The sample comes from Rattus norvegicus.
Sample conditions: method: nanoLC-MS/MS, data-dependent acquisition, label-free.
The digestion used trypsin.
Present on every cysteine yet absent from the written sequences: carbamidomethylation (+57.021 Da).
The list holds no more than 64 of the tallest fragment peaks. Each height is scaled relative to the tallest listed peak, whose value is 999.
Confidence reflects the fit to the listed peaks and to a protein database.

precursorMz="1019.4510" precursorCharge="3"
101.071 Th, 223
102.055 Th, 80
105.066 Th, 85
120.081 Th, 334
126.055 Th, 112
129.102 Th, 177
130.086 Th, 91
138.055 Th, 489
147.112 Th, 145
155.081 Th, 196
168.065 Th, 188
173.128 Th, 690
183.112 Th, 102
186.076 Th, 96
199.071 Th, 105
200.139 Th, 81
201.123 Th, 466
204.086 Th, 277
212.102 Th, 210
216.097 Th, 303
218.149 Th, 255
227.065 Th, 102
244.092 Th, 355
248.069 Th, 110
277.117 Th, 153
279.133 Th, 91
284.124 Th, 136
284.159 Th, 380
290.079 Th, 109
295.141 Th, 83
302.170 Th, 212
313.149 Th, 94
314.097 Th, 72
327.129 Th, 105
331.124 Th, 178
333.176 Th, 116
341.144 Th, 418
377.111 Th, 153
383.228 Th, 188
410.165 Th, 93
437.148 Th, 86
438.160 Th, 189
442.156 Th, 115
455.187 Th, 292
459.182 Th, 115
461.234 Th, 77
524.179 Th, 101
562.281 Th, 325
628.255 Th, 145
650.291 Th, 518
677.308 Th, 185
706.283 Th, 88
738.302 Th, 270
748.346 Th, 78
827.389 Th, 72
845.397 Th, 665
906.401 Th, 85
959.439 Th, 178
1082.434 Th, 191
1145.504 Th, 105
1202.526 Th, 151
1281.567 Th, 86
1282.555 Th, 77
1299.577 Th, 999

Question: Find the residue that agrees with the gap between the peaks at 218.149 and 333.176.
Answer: The residue mass of aspartate (D) is 115.027, which matches the gap of 115.027.

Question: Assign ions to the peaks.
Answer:
  101.071 Q immonium
  102.055 E immonium
  120.081 F immonium
  129.102 y1-H2O
  130.086 y1-NH3
  147.112 y1
  155.081 internal PG
  173.128 a2
  183.112 b2-H2O
  200.139 y2-H2O
  201.123 b2
  212.102 internal NP
  216.097 internal SQ
  218.149 y2
  244.092 internal QD
  248.069 internal SC
  277.117 internal EF
  284.124 internal PAD
  284.159 b3-H2O
  290.079 internal CE
  295.141 internal FF
  302.170 b3
  331.124 internal SQD
  333.176 y3
  341.144 internal ENP
  377.111 internal SCE
  383.228 b4-H2O
  437.148 internal CEF
  455.187 internal PGGEN
  459.182 internal SQDQ
  461.234 y4
  524.179 internal SCEF
  562.281 y5
  628.255 internal PADTQD
  650.291 y13(2+)
  677.308 y6
  748.346 y7
  827.389 y8-H2O
  845.397 y8
  906.401 b8-H2O
  959.439 y9
  1145.504 y11
  1202.526 y12
  1281.567 y13-H2O
  1282.555 y13-NH3
  1299.577 y13

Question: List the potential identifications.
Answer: TVTVSCEFFESQDQVPGGENPADTQDAK
Confidence in the match: firm, 99%